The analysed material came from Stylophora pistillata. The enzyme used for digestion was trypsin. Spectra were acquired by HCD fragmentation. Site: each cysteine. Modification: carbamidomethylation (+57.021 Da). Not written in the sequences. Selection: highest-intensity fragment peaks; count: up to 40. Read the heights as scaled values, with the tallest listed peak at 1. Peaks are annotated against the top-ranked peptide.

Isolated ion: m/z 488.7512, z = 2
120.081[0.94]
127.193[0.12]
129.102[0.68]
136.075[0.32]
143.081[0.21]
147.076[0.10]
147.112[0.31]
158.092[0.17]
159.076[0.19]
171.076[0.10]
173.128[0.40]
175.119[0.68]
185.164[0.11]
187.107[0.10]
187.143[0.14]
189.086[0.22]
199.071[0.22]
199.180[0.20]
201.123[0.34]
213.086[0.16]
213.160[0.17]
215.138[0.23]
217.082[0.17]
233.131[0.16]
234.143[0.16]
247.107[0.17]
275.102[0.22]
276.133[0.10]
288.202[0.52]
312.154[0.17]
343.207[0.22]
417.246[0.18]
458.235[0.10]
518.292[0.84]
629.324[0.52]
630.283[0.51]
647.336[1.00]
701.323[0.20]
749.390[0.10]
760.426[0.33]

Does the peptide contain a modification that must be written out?
No, nothing to report.

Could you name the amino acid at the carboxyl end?
Arginine, written R.

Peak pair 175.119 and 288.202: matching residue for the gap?
They sit 113.083 apart, and that matches leucine or isoleucine (L/I) (residue mass 113.084).

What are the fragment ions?
158.09	y1-NH3
173.13	internal SI-CO
175.12	y1
189.09	a2
199.07	b2-H2O
201.12	internal SI
217.08	b2
288.20	y2
312.15	b3-H2O
417.25	y3
518.29	y4
629.32	y5-H2O
647.34	y5
760.43	y6

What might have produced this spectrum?
ESIETEIR
Confidence in the match: high, 99%